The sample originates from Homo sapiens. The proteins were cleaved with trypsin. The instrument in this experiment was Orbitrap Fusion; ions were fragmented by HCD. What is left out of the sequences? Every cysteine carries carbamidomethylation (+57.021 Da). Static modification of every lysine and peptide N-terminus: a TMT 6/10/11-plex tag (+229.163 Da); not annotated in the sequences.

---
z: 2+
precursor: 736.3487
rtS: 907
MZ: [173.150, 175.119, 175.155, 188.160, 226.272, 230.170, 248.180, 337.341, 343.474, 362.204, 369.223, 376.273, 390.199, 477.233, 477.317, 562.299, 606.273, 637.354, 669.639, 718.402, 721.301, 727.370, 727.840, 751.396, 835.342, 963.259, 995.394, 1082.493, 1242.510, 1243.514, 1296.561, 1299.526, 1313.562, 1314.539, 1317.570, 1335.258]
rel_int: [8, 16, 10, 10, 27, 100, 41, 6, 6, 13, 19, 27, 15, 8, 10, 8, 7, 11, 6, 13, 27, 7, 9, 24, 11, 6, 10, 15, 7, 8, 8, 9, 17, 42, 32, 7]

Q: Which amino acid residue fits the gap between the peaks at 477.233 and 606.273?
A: With a residue mass of 129.043, glutamate (E) matches the gap of 129.040.

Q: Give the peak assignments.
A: 230.170 = cleaved tag; 362.204 = a1; 376.273 = y1; 390.199 = b1; 477.233 = b2; 477.317 = y2; 606.273 = b3; 637.354 = y3; 721.301 = b4; 727.840 = precursor-NH3++; 751.396 = y4; 835.342 = b5; 1082.493 = y7

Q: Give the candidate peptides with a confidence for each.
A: CSEDNCTK
ID confidence: confident

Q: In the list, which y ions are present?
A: y1, y2, y3, y4 and y7.

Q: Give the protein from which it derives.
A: Zinc finger protein 143 (ZNF143, P52747), residues 299 to 306.

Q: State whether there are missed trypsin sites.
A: None.

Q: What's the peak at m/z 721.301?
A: m/z 721.301 is b4: the first 4 residues (CSED), charge 1+.